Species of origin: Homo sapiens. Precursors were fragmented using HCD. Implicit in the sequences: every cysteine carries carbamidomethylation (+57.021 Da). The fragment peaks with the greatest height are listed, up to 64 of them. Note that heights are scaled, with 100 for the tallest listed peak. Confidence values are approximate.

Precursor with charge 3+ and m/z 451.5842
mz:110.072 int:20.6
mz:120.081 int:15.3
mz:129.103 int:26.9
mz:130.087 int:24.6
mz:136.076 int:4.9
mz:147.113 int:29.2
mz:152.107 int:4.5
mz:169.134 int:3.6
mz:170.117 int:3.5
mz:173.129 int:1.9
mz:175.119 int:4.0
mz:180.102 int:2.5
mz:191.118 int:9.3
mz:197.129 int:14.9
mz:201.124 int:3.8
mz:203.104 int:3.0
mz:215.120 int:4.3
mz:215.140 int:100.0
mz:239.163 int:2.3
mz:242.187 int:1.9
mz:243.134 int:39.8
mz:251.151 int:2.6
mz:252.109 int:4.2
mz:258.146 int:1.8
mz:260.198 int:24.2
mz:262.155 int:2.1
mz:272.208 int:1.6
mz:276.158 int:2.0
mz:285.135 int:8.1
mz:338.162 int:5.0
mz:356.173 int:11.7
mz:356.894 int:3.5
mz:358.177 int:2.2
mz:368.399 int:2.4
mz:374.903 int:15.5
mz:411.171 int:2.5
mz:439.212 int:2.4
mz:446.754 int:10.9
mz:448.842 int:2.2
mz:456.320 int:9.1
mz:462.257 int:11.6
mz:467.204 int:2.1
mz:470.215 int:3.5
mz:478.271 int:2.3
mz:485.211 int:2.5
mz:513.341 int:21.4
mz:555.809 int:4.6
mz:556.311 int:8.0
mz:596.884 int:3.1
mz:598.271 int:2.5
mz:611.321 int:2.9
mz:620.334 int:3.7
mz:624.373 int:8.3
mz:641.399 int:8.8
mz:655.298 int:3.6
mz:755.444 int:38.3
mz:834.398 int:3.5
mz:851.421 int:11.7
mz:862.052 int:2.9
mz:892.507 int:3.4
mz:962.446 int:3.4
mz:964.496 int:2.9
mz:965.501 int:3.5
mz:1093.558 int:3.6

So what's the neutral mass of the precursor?
It is 1351.731 Da, since (m/z − 1.00728) × 3 gives that value.

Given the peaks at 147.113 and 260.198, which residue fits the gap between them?
The gap is 113.085, which matches leucine or isoleucine (L/I), residue mass 113.084.

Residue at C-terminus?
Lysine, written K.

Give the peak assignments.
147.113 is y1, 260.198 is y2, 456.320 is y4, 513.341 is y5, 641.399 is y6, 755.444 is y7, 892.507 is y8, 446.754 is y8 2+, 555.809 is y10 2+, 620.334 is y11 2+, 243.134 is b2, 1093.558 is b10, 129.103 is y1-H2O, 130.087 is y1-NH3, 242.187 is y2-H2O, 624.373 is y6-NH3, 611.321 is y11-H2O 2+, 215.140 is a2, 169.134 is internal PV-CO, 197.129 is internal PV, 252.109 is internal HN, 285.135 is internal FH, 356.173 is internal AFH, 470.215 is internal AFHN, 110.072 is immonium H, 120.081 is immonium F

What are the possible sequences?
LEAFHNQGPVIK
Confidence: 99%

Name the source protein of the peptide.
Small ribosomal subunit protein uS7m (MRPS7, Q9Y2R9), residues 210 to 221.

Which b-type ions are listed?
b2 and b10.

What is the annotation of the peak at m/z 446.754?
m/z 446.754 is labelled y8 2+, which refers to the last 8 residues (HNQGPVIK), charge 2+.